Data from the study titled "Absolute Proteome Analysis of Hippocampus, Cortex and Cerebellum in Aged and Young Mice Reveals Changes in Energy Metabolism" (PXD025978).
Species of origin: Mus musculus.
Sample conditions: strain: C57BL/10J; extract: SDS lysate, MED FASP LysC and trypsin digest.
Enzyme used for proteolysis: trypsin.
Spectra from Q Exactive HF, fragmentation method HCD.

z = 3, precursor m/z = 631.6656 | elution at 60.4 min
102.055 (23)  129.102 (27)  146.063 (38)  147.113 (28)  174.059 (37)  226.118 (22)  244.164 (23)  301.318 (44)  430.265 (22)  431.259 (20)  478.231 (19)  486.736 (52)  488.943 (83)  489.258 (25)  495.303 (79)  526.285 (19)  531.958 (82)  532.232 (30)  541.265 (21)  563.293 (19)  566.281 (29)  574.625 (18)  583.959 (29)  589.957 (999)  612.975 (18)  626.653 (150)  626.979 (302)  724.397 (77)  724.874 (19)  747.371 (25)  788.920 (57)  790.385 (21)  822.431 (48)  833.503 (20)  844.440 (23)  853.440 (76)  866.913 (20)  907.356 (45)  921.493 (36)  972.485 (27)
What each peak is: 147.113 y1+ +K | 430.265 y4+ +PSV | 747.371 y7+ +MDA | 972.485 y9+ +PQ | 486.736 y9++ | 822.431 b7+ | 921.493 b8+ +V | 129.102 y1-H2O+ | 478.231 y9-NH3++ | 102.055 immonium E
Sequence: KPIQEPEVPQMDAPSVK - 0.70
Measured neutral mass: 1891.975 Da